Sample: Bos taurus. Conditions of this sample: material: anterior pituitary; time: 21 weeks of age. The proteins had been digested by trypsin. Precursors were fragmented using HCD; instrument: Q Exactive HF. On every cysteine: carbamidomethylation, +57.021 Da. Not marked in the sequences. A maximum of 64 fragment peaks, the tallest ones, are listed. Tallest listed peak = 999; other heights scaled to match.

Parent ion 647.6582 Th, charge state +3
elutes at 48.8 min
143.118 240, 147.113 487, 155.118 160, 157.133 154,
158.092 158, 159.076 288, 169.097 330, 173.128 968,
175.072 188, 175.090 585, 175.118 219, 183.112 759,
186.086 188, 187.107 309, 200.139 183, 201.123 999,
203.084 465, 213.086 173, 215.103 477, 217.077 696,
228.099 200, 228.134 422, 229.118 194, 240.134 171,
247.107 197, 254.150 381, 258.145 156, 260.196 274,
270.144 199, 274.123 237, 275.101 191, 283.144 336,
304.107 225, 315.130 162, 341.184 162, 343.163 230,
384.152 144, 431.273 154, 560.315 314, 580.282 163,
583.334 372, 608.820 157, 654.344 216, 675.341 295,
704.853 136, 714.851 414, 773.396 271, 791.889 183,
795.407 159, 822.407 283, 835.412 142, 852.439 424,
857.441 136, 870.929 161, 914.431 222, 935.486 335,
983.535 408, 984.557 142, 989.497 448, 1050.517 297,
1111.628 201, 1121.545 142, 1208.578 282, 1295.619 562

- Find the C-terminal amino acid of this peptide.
  Lysine, i.e. K.

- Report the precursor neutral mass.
  Evaluating 3 × (m/z − 1.00728) gives 1939.953 Da.

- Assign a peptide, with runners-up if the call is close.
  LSASSSISSADLFDEQRK [99%]

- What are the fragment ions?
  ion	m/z
y1	147.113
a2	173.128
b2-H2O	183.112
b2	201.123
b3-H2O	254.150
b4-H2O	341.184
y3	431.273
y4	560.315
y5	675.341
y12 2+	704.853
y14 2+	791.889
y6	822.407
y15 2+	835.412
y16 2+	870.929
y17 2+	914.431
y7	935.486
y8	1050.517
y9	1121.545
y10	1208.578
y11	1295.619

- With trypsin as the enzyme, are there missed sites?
  Cleavage did not occur after R17; the total is 1.

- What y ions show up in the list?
  y1, y3, y4, y5, y6, y7, y8, y9, y10, y11, y12, y14, y15, y16 and y17.